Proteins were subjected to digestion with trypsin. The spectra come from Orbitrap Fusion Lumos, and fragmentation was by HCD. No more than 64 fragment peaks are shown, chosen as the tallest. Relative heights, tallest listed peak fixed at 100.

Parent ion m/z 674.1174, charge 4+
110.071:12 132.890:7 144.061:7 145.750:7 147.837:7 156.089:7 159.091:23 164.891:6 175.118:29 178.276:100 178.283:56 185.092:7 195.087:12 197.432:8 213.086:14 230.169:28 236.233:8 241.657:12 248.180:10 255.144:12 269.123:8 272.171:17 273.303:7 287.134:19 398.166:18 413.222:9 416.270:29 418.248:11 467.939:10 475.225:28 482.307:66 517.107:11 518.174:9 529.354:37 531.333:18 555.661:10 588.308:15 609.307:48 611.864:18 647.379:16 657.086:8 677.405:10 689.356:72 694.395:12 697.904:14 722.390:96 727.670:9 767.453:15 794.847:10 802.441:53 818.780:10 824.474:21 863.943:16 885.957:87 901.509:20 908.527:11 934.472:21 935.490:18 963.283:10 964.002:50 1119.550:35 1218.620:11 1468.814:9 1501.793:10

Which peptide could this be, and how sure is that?
(tmt)-STIYGNK(tmt)ATC(cam)TDVGWVPLPR
Chance of being right: 99%

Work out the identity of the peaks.
159.091 is imm W, 175.118 is y1, 230.169 is intact tag, 241.657 is y4++, 255.144 is y2-NH3, 272.171 is y2, 418.248 is b2, 482.307 is y4, 531.333 is b3, 611.864 is b7++, 647.379 is b8++, 694.395 is b4, 697.904 is b9++, 767.453 is y6, 824.474 is y7, 885.957 is b12++, 935.490 is b13++, 964.002 is b14++

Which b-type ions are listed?
b2, b3, b4, b7, b8, b9, b12, b13 and b14.

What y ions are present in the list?
y1, y2, y4, y6 and y7.